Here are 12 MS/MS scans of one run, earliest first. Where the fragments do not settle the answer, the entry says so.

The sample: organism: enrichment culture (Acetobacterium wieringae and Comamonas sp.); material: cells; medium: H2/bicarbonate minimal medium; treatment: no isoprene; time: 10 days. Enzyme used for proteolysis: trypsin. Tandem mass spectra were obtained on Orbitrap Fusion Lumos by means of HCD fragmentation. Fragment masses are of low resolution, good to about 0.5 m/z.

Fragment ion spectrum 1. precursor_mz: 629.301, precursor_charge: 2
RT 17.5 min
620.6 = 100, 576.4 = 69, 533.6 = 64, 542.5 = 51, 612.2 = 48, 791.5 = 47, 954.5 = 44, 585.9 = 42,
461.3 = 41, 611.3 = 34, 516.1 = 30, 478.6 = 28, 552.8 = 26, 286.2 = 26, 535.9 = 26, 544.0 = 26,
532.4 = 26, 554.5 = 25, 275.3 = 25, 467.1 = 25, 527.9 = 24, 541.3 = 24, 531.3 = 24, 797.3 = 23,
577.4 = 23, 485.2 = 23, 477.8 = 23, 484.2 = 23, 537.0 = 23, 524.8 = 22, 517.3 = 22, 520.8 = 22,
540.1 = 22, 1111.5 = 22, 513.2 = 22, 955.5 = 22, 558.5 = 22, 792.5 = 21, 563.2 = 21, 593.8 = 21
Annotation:
y2: 275.3
y4: 461.3
y5: 576.4
y7: 791.5
y8: 954.5
y8^2+: 477.8
y9^2+: 542.5
y10^2+: 585.9
b4: 467.1
b7: 797.3
b10: 1111.5
b3-H2O: 286.2
precursor-H2O^2+: 620.6
y5 M+1: 577.4
y7 M+1: 792.5
y8 M+1: 955.5
Call: SSEYSKN(deam)GEKK (0.99)
Monoisotopic mass: 1256.5885 Da
Share of listed intensity explained: 48%
Bonds covered: 8 of 10

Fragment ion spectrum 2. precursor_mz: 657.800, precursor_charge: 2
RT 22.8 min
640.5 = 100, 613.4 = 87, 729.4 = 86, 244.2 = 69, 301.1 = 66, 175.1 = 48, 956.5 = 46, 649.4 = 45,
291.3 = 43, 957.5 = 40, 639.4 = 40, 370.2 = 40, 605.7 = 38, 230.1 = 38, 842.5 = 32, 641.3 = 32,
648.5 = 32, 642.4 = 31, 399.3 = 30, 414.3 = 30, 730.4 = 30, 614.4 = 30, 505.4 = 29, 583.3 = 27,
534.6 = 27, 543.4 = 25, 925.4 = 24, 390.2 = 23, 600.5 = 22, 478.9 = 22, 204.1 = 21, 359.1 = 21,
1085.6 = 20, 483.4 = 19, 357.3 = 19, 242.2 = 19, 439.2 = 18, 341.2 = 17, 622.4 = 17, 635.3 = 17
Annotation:
y2: 204.1
y3: 291.3
y4: 390.2
y5: 505.4
y6: 642.4
y7: 729.4
y8: 842.5
y9: 956.5
y9^2+: 478.9
y10: 1085.6
y10^2+: 543.4
y11^2+: 600.5
b2: 230.1
b3: 359.1
b8: 925.4
b3-H2O: 341.2
precursor-H2O^2+: 648.5
y7 M+1: 730.4
Call: DNENLSHDVSGK (0.99)
Monoisotopic mass: 1313.5848 Da
Share of listed intensity explained: 40%
Bonds covered: 10 of 11
Termini: one end was not made by the enzyme

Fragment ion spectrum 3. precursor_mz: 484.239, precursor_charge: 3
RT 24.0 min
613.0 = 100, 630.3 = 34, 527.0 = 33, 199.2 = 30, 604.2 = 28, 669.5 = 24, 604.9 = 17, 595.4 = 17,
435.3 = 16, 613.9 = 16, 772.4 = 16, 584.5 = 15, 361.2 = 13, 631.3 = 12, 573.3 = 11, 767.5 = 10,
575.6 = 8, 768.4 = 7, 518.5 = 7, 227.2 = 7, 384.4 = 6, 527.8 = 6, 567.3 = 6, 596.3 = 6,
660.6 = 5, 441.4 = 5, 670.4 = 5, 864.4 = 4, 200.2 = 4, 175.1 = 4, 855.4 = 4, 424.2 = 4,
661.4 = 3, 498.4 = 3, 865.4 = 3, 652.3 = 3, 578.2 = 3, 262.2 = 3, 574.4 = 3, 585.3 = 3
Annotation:
y1: 175.1
y2: 262.2
y3: 361.2
y5: 573.3
y6: 630.3
y7: 767.5
y7^2+: 384.4
y8^2+: 441.4
y9^2+: 498.4
y10^2+: 527.0
y11^2+: 584.5
y12^2+: 613.0
y13^2+: 669.5
b2: 227.2
b12^2+: 595.4
y8-NH3: 864.4
a2: 199.2
y5 M+1: 574.4
y6 M+1: 631.3
Call: IIGN(deam)GNNHGPDVSR (0.85); alternatively IIGNGN(deam)NHGPDVSR (0.05); alternatively IIGNGNN(deam)HGPDVSR (0.05)
The doubt is over which residue is modified.
Monoisotopic mass: 1449.6961 Da
Share of listed intensity explained: 66%
Bonds covered: 12 of 13

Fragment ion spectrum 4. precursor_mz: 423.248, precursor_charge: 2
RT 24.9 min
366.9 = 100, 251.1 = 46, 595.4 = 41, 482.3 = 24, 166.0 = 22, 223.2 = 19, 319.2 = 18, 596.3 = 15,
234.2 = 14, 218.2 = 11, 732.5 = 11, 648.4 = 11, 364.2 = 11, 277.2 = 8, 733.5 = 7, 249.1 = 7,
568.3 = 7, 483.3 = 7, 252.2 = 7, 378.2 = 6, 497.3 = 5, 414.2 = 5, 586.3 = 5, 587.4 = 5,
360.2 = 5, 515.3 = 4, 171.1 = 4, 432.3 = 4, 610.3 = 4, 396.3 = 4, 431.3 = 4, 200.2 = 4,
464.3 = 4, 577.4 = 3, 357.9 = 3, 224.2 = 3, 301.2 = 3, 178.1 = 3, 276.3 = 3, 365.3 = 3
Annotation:
y2: 218.2
y3: 319.2
y4: 482.3
y5: 595.4
y6: 732.5
y6^2+: 366.9
b2: 251.1
b3: 364.2
y2-H2O: 200.2
y3-H2O: 301.2
y4-H2O: 464.3
y5-H2O: 577.4
b2-NH3: 234.2
b5-H2O: 610.3
a2: 223.2
b3 M+1: 365.3
y4 M+1: 483.3
y5 M+1: 596.3
y6 M+1: 733.5
Call: IHIYTAK (0.99)
Monoisotopic mass: 844.4807 Da
Share of listed intensity explained: 73%
Bonds covered: 5 of 6

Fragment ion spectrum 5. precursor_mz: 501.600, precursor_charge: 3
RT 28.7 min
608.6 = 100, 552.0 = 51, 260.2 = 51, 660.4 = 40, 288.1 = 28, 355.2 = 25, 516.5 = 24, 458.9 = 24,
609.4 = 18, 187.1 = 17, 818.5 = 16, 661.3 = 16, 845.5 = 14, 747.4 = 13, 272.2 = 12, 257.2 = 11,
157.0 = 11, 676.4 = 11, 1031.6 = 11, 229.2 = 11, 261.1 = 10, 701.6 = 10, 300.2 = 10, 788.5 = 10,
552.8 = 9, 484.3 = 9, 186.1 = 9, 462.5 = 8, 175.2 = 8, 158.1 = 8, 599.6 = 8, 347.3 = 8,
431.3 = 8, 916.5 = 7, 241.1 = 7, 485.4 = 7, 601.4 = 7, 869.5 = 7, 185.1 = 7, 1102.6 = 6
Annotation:
y3: 347.3
y6: 660.4
y7: 788.5
y9: 916.5
y9^2+: 458.9
y10: 1031.6
y10^2+: 516.5
y11: 1102.6
y11^2+: 552.0
y12^2+: 608.6
y13^2+: 701.6
b2: 288.1
y2-NH3: 229.2
y12-H2O^2+: 599.6
a2: 260.2
y6 M+1: 661.3
Call: TWLAN(deam)GAKPTDTVK (0.98)
Monoisotopic mass: 1501.7777 Da
Share of listed intensity explained: 61%
Bonds covered: 8 of 13

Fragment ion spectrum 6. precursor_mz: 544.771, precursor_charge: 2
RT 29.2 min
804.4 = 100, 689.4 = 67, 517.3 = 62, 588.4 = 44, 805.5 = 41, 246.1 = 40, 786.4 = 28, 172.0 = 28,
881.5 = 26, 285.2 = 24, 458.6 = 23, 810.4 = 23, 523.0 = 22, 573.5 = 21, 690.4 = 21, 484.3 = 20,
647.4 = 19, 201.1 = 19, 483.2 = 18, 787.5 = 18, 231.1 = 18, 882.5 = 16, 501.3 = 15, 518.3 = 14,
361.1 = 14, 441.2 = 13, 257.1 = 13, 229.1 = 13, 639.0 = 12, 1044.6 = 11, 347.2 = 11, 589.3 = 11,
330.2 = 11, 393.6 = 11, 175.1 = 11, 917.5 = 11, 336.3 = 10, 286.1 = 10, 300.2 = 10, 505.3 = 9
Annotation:
y1: 175.1
y2: 246.1
y3: 361.1
y5: 517.3
y6: 588.4
y7: 689.4
y8: 804.4
y9: 917.5
b2: 172.0
b3: 285.2
b5: 501.3
y2-NH3: 229.1
y8-H2O: 786.4
b5-H2O: 483.2
a3: 257.1
y5 M+1: 518.3
y6 M+1: 589.3
y7 M+1: 690.4
y8-H2O M+1: 787.5
y8 M+1: 805.5
Call: (carb)-GALDTAGVDAR (0.80); alternatively anything else (0.20)

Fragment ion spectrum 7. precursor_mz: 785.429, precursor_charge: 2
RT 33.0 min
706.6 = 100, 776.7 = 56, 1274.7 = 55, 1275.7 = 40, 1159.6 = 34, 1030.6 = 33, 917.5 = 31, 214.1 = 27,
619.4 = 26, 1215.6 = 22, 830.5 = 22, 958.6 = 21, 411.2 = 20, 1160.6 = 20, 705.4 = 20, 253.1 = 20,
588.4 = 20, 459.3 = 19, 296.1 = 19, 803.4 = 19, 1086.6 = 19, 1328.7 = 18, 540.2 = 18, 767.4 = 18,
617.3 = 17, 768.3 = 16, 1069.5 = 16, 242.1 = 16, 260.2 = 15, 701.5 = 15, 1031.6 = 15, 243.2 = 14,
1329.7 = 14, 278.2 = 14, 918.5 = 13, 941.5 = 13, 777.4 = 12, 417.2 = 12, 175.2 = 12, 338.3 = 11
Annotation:
y2: 260.2
y4: 459.3
y5: 588.4
y6: 701.5
y7: 830.5
y8: 958.6
y9: 1086.6
y10: 1215.6
y11: 1328.7
b2: 242.1
y8-NH3: 941.5
y9-NH3: 1069.5
b3-NH3: 338.3
a2: 214.1
precursor-H2O^2+: 776.7
y11 M+1: 1329.7
Call: QLLEQQEIEAQIK (0.99)
Monoisotopic mass: 1568.8410 Da
Share of listed intensity explained: 35%
Bonds covered: 9 of 12

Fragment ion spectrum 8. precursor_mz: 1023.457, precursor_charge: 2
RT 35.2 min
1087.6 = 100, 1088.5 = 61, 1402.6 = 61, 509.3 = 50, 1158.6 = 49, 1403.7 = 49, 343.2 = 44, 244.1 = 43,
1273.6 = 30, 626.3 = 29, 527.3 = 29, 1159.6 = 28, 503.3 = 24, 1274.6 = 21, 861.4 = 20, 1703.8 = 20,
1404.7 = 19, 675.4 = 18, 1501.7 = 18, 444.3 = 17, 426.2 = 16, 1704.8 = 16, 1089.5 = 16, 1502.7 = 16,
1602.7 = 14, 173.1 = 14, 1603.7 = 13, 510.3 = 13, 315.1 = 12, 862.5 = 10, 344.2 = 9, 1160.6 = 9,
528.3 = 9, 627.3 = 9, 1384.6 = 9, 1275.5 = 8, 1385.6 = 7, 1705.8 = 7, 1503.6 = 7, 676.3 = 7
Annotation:
y4: 503.3
y6: 675.4
y7: 861.4
y9: 1087.6
y10: 1158.6
y11: 1273.6
y12: 1402.6
y13: 1501.7
y14: 1602.7
y15: 1703.8
b1: 173.1
b2: 244.1
b3: 343.2
b4: 444.3
y12-H2O: 1384.6
b4-H2O: 426.2
b5-H2O: 527.3
b6-H2O: 626.3
a3: 315.1
b5-H2O M+1: 528.3
b6-H2O M+1: 627.3
y6 M+1: 676.3
y7 M+1: 862.5
y9 M+1: 1088.5
y10 M+1: 1159.6
y11 M+1: 1274.6
y12 M+1: 1403.7
y13 M+1: 1502.7
y14 M+1: 1603.7
y15 M+1: 1704.8
Call: (carb)-EAVTTVEDAPEWGDQEAR (0.90)
Monoisotopic mass: 2044.8974 Da
Share of listed intensity explained: 85%
Bonds covered: 12 of 17

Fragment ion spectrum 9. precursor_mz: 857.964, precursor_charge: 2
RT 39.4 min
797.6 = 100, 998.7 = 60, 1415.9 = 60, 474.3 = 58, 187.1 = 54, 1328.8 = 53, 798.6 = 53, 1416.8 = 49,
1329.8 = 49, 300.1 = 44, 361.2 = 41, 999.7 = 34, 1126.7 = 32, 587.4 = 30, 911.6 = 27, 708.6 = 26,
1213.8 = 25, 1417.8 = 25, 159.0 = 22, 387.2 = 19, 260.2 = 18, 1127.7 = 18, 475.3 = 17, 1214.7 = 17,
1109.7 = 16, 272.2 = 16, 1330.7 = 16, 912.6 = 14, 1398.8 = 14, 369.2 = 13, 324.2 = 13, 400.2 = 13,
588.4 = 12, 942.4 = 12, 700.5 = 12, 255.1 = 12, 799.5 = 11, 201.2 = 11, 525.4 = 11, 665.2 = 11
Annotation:
y2: 260.2
y3: 361.2
y4: 474.3
y5: 587.4
y6: 700.5
y7: 797.6
y8: 912.6
y10: 1127.7
y11: 1214.7
y12: 1328.8
y12^2+: 665.2
y13: 1415.9
y13^2+: 708.6
b2: 187.1
b3: 300.1
b4: 387.2
y10-H2O: 1109.7
y13-NH3: 1398.8
b4-H2O: 369.2
a2: 159.0
a3: 272.2
y4 M+1: 475.3
y7 M+1: 798.6
y12 M+1: 1329.8
y13 M+1: 1416.8
Call: DALSNSQSN(deam)PLLLTLK (0.40); alternatively DALSN(deam)SQSNPLLLTLK (0.30); alternatively DALSNSQ(deam)SNPLLLTLK (0.25)
The doubt is over which residue is modified.

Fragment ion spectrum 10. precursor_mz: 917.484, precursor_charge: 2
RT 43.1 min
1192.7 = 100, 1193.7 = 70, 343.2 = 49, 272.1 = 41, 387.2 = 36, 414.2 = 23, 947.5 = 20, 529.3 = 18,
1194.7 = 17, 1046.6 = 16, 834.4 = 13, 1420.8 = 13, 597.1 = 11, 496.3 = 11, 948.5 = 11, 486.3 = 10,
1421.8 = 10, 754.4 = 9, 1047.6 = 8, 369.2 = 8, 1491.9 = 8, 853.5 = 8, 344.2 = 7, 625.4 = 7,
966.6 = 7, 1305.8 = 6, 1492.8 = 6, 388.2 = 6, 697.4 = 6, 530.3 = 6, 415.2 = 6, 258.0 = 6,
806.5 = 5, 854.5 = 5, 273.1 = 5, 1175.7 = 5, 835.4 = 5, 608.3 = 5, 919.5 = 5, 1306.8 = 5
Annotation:
y4: 496.3
y5: 625.4
y6: 754.4
y7: 853.5
y8: 966.6
y10: 1192.7
y10^2+: 597.1
y11: 1305.8
y12: 1420.8
y13: 1491.9
b2: 272.1
b3: 343.2
b4: 414.2
b5: 529.3
y5-NH3: 608.3
y10-NH3: 1175.7
b4 M+1: 415.2
b5 M+1: 530.3
y10 M+1: 1193.7
y11 M+1: 1306.8
y12 M+1: 1421.8
y13 M+1: 1492.8
Call: (carb)-VEAADIPELVEEHLVK (0.90)
Monoisotopic mass: 1832.9520 Da
Share of listed intensity explained: 69%
Bonds covered: 10 of 15

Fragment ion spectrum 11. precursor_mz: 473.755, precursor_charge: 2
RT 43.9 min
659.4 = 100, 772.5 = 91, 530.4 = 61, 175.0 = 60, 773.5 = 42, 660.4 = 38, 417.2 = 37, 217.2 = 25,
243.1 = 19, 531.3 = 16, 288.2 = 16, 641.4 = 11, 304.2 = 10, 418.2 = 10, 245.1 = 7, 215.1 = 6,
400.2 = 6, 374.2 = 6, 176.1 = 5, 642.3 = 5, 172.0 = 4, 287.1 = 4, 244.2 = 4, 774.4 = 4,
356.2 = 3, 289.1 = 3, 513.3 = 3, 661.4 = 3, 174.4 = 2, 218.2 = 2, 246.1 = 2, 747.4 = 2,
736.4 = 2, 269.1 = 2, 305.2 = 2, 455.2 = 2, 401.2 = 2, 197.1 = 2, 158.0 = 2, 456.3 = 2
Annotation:
y2: 304.2
y4: 530.4
y5: 659.4
y6: 772.5
b2: 288.2
y2-NH3: 287.1
y5-H2O: 641.4
b1 or y1: 175.0
y3 or b3: 417.2
y4 M+1: 531.3
y5 M+1: 660.4
y6 M+1: 773.5
Call: (carb)-MLEILER (0.85); alternatively anything else (0.15)
Monoisotopic mass: 945.4954 Da
Share of listed intensity explained: 78%
Bonds covered: 4 of 6

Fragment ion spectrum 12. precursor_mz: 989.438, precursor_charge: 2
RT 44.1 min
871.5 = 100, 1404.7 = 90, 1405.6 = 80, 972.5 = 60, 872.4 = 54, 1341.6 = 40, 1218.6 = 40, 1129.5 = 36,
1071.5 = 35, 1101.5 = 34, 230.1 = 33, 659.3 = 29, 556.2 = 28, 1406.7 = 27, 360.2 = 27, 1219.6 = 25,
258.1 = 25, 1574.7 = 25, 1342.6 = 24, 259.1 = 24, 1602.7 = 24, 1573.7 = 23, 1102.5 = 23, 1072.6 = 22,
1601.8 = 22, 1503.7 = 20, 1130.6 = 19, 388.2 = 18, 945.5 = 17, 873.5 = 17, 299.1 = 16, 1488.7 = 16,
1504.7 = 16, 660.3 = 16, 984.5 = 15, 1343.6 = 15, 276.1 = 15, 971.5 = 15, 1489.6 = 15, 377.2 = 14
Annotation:
y2: 276.1
y3: 377.2
y7: 871.5
y8: 984.5
y9: 1071.5
y10: 1218.6
y12: 1404.7
y13: 1503.7
b4: 388.2
b13: 1341.6
b14: 1488.7
b15: 1601.8
y2-H2O: 258.1
b6-H2O: 556.2
a4 or y3-NH3: 360.2
y14-NH3 or a15: 1573.7
y7 M+1: 872.4
y9 M+1: 1072.6
y10 M+1: 1219.6
b13 M+1: 1342.6
y12 M+1: 1405.6
b14 M+1: 1489.6
y13 M+1: 1504.7
b15 M+1: 1602.7
Call: SANDSVGEFSIPDFLTQE with a sodium ion in place of a proton (+21.982 Da); the site is not settled (0.90)